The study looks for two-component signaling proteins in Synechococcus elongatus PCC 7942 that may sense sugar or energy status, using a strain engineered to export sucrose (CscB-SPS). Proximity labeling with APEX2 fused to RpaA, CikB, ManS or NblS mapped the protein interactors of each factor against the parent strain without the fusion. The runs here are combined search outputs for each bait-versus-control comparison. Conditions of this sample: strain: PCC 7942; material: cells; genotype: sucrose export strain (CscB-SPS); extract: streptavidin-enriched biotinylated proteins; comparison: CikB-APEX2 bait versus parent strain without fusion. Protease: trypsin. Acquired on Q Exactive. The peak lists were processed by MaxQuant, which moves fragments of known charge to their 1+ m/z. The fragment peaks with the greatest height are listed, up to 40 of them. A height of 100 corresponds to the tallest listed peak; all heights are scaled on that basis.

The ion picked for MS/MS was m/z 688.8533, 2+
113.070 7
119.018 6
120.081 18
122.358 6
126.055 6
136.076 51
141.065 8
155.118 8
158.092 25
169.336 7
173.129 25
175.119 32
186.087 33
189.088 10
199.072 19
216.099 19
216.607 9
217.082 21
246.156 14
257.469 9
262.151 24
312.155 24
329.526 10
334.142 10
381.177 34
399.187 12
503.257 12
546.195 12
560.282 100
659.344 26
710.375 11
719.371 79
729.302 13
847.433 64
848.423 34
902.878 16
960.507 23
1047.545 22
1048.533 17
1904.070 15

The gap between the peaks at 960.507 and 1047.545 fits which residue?
The difference is 87.038, which corresponds to serine (S), residue mass 87.032.

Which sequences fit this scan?
ESLSIQSQELSR
Certainty: secure, 99%

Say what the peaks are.
- 719.371: y6
- 847.433: y7
- 175.119: y1
- 158.092: y1-NH3
- 262.151: y2
- 312.155: b3-H2O
- 960.507: y8
- 1047.545: y9
- 217.082: b2
- 199.072: b2-H2O
- 399.187: b4-H2O
- 189.088: a2

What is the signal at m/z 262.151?
The ion at m/z 262.151 is y2, corresponding to the last 2 residues (SR), charge 1+.